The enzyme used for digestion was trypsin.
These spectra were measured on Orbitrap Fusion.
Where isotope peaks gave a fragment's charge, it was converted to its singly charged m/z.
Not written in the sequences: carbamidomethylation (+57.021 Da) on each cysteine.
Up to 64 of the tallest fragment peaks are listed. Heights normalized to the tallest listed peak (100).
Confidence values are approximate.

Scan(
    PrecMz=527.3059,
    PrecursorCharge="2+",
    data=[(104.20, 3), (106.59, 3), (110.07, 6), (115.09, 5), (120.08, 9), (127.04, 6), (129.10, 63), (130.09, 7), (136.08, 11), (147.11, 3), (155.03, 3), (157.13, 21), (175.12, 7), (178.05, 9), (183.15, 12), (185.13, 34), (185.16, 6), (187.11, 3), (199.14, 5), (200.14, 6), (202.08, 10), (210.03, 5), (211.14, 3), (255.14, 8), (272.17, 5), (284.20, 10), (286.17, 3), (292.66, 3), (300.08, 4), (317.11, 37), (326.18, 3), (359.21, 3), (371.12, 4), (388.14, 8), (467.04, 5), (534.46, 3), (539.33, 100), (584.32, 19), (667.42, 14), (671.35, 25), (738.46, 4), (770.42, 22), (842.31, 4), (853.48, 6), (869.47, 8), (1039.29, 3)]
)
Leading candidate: ALVVSPGGTPR
Confidence: 0.99
Elemental formula: C46H80N14O14
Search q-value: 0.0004
Order not fixed by the main ion series: A1-L2, P6-T9
Identified fragments: 175.12 (y1), 272.17 (y2), 584.32 (y6), 292.66 (y6++), 671.35 (y7), 770.42 (y8), 185.13 (b2), 284.20 (b3), 255.14 (y2-NH3), 157.13 (a2), 286.17 (internal-VVS)